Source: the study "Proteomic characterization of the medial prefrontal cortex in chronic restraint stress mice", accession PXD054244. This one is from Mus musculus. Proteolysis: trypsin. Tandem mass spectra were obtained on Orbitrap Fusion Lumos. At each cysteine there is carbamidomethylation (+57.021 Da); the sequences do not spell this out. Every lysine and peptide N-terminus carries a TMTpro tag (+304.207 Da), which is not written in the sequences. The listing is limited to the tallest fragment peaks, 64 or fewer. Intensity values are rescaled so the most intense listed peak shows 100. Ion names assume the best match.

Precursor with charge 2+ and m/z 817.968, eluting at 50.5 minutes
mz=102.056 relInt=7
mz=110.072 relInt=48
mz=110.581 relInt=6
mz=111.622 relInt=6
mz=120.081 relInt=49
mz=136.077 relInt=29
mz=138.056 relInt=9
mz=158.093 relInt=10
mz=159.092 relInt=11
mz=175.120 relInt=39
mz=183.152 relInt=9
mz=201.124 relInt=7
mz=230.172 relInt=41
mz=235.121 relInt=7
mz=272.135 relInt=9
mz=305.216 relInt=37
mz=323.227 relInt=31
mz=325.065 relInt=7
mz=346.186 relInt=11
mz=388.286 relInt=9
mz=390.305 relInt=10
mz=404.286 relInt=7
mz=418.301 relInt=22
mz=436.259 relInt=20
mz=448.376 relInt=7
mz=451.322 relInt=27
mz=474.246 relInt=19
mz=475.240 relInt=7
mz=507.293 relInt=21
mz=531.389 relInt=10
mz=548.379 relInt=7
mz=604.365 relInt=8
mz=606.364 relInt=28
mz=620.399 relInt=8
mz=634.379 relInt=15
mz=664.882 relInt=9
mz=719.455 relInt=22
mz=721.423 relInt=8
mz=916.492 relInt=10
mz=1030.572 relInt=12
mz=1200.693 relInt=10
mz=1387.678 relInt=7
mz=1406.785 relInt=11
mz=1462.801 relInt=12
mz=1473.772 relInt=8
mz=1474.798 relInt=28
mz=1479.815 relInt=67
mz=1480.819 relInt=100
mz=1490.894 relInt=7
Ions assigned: {"175.120": "y(1)", "346.186": "y(3)", "474.246": "y(4)", "916.492": "y(8)", "436.259": "b(1)", "507.293": "b(2)", "606.364": "b(3)", "719.455": "b(4)", "158.093": "y(1)-NH3", "272.135": "y(2)-NH3", "102.056": "imm E", "305.216": "cleaved tag"}
Proposed sequence: MAVILSLEQGNR
Confidence: confident
Chemical formula: C64[13C]7H124N18[15N]2O21S; Calculated mass: 1633.9146 Da; Matched intensity: 26%; Bond coverage: 7 of 11; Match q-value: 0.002; Measured neutral mass: 1633.921 Da; Residues the ladder does not order: L5-E8, G10-N11